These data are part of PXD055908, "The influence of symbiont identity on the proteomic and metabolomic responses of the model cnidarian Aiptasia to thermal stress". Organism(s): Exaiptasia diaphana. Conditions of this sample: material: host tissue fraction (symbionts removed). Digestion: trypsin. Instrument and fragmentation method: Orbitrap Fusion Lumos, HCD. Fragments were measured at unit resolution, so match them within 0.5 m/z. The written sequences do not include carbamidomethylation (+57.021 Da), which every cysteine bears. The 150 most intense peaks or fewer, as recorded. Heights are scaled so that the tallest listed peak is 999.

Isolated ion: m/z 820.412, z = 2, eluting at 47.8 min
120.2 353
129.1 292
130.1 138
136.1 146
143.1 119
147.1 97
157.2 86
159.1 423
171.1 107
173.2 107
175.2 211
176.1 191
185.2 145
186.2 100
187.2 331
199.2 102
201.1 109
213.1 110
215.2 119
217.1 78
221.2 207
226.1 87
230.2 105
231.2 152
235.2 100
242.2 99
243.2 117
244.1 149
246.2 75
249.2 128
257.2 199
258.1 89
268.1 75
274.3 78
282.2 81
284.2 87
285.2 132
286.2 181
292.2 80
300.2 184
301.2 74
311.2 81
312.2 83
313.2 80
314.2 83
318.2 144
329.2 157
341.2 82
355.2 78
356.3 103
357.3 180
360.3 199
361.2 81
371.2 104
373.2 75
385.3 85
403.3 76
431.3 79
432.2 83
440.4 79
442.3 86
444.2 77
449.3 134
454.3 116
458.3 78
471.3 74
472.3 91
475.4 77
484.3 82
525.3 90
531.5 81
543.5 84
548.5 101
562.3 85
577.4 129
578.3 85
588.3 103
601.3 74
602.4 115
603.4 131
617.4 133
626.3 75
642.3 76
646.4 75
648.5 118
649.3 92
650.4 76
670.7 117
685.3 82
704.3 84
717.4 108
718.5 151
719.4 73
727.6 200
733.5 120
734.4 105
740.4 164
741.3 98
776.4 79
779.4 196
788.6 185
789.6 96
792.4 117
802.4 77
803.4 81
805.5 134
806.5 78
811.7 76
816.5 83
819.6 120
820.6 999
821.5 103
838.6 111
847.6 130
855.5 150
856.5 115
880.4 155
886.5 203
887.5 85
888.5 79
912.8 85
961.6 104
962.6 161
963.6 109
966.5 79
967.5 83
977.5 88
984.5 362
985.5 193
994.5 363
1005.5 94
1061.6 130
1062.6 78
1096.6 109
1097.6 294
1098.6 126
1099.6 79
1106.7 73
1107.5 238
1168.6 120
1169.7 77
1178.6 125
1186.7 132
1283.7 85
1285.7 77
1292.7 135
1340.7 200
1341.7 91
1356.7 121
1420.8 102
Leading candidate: SVLGDAIEDYKNSTK, probability 99%
Elemental formula: C70H114N18O27
Matched intensity: 27%
Backbone bonds with an ion: 11 of 14
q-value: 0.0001
Organism: Exaiptasia diaphana
Order not shown by the fragments: S1-V2, N12-T14
Peak annotations:
m/z 129.1: y1-18
m/z 136.1: Imm-Y
m/z 147.1: y1
m/z 159.1: a2
m/z 187.2: b2
m/z 230.2: y2-18
m/z 282.2: b3-18
m/z 300.2: b3
m/z 329.2: a4
m/z 357.3: b4
m/z 431.3: y4-18
m/z 432.2: y4-17
m/z 449.3: y4
m/z 454.3: b5-18
m/z 472.3: b5
m/z 525.3: b6-18
m/z 577.4: y5
m/z 642.3: y11(2+)
m/z 727.6: y13(2+)
m/z 740.4: y6
m/z 741.3: y6 isotope
m/z 811.7: precursor-18(2+)
m/z 855.5: y7
m/z 966.5: y8-18
m/z 984.5: y8
m/z 985.5: y8 isotope
m/z 1097.6: y9
m/z 1098.6: y9 isotope
m/z 1168.6: y10
m/z 1169.7: y10 isotope
m/z 1283.7: y11
m/z 1340.7: y12
m/z 1341.7: y12 isotope